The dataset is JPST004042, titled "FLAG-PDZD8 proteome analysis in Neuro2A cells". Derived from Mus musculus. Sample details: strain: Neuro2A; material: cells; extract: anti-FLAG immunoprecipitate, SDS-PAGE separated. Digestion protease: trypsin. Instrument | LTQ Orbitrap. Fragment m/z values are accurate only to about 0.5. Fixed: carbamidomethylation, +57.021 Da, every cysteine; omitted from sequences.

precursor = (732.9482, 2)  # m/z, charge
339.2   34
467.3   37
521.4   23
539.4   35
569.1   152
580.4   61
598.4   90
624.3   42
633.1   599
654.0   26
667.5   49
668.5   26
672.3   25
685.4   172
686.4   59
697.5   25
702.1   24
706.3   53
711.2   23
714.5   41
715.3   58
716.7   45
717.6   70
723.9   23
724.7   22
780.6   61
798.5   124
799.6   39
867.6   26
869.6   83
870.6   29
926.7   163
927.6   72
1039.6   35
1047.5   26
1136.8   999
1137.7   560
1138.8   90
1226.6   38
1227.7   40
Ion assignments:
598.4 → y5
685.4 → y6 +S
798.5 → y7 +I
869.6 → y8 +A
926.7 → y9 +G
1039.6 → y10 +L
1136.8 → y11 +P
569.1 → y11++
633.1 → y12++ +K
539.4 → b5
867.6 → b9
580.4 → y5-H2O
521.4 → b5-H2O
686.4 → y6 M+1
799.6 → y7 M+1
870.6 → y8 M+1
927.6 → y9 M+1
1137.7 → y11 M+1
Peptide call: SIKPLGAISPVLNR (prob. 0.99)
Chemical formula: C66H117N19O18; Calculated mass: 1463.8824 Da; Precursor error: -0.4 ppm; Intensity explained: 79%; Measured neutral mass: 1463.882 Da; Order not shown by the fragments: S1-I2, P10-R14